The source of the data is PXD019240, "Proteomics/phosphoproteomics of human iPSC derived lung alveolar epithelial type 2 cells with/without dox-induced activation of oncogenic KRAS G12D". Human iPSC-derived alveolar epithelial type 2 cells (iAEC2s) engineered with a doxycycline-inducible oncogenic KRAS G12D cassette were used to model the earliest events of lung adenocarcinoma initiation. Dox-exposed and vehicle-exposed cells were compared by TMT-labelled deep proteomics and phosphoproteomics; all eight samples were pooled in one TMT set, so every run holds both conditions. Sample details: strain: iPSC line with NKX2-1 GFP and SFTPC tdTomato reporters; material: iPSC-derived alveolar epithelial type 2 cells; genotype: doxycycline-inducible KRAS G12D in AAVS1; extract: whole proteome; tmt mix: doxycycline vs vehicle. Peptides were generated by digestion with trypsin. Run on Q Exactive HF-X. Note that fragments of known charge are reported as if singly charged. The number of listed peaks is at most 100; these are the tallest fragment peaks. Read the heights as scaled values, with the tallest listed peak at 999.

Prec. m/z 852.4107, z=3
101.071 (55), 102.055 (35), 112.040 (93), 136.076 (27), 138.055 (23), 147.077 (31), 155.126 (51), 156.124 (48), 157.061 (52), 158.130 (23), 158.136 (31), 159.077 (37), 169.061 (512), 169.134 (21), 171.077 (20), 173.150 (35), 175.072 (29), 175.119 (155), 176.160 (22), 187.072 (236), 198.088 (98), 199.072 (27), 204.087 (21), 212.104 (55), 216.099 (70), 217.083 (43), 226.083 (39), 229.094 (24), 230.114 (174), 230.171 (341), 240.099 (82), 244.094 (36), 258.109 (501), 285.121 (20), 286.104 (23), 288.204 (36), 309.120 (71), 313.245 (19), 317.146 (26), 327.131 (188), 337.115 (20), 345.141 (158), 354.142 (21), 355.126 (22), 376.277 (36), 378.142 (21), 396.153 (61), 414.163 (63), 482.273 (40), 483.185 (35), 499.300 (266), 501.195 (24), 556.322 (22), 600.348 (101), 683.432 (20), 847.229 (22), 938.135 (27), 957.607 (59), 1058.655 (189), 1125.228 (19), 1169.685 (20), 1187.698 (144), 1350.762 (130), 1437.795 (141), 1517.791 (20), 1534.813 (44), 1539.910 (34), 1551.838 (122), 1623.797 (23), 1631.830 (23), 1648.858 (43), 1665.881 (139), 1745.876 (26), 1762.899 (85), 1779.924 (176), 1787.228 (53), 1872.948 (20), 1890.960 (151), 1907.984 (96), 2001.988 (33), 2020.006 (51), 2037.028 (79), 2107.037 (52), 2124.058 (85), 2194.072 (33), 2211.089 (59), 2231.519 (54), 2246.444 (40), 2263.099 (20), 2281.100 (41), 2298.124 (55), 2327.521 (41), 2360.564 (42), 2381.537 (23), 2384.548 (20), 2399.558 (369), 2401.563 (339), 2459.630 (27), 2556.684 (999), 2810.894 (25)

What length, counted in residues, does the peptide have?
The peptide has 21 residues.

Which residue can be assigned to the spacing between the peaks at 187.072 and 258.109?
Subtraction gives 71.037, which matches the residue mass of alanine (A) (71.037).

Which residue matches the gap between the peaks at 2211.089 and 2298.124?
Taking the difference yields 87.035, in agreement with serine (S), residue mass 87.032.

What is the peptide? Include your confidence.
[Acetyl]-SGASSSEQNNNSYETK[TMT6plex]TPNLR
Conf.: 0.99

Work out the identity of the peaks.
y(1) +R at 175.119, y(2) +L at 288.204, y(4) +PN at 499.300, y(5) +T at 600.348, y(6) +K[TMT6plex] at 957.607, y(7) +T at 1058.655, y(8) +E at 1187.698, y(9) +Y at 1350.762, y(10) +S at 1437.795, y(11) +N at 1551.838, y(12) +N at 1665.881, y(13) +N at 1779.924, y(14) +Q at 1907.984, y(15) +E at 2037.028, y(16) +S at 2124.058, y(17) +S at 2211.089, y(18) +S at 2298.124, b(2) +[Acetyl]-SG at 187.072, b(3) +A at 258.109, b(4) +S at 345.141, y(4)-NH3 at 482.273, y(8)-H2O at 1169.685, y(11)-NH3 at 1534.813, y(12)-NH3 at 1648.858, y(13)-NH3 at 1762.899, y(14)-NH3 at 1890.960, y(15)-NH3 at 2020.006, y(16)-NH3 at 2107.037, y(17)-NH3 at 2194.072, y(18)-NH3 at 2281.100, b(2)-H2O at 169.061, b(3)-H2O at 240.099, b(4)-H2O at 327.131, b(5)-H2O at 414.163, b(6)-H2O at 501.195, a(1) at 102.055, a(2) at 159.077, a(3) at 230.114, a(4) at 317.146, int SS-CO at 147.077, int SS-H2O at 157.061, int SS at 175.072, int GAS-H2O at 198.088, int SE-H2O at 199.072, int PN at 212.104, int GAS at 216.099, int SE at 217.083, int NN at 229.094, imm(Q) at 101.071, imm(Y) at 136.076, intact tag at 230.171

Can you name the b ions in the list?
b2, b3 and b4.

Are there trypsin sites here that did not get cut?
It contains 1, located after K16.